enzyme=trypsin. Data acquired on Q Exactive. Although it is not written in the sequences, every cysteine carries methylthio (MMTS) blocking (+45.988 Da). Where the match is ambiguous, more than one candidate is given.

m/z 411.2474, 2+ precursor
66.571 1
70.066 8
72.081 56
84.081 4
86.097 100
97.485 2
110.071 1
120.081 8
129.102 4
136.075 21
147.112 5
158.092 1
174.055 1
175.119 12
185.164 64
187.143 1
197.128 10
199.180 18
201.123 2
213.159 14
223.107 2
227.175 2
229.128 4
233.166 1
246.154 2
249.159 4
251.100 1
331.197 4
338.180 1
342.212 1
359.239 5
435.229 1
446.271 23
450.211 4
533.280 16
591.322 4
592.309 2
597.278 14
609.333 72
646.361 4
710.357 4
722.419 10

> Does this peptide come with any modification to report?
No, there is none to report.

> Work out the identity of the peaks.
175.119 (y1 +R); 246.154 (y2 +A); 359.239 (y3 +L); 446.271 (y4 +S); 609.333 (y5 +Y); 722.419 (y6 +L); 213.159 (b2 +VL); 158.092 (y1-NH3); 229.128 (y2-NH3); 342.212 (y3-NH3); 591.322 (y5-H2O); 592.309 (y5-NH3); 185.164 (a2); 201.123 (internal-SL); 223.107 (internal-YS-CO); 251.100 (internal-YS); 72.081 (immonium V); 86.097 (immonium L/I); 136.075 (immonium Y)

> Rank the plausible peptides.
VLYSLAR
Estimated confidence: 99%
Other possibilities: none found

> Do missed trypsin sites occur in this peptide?
No, none.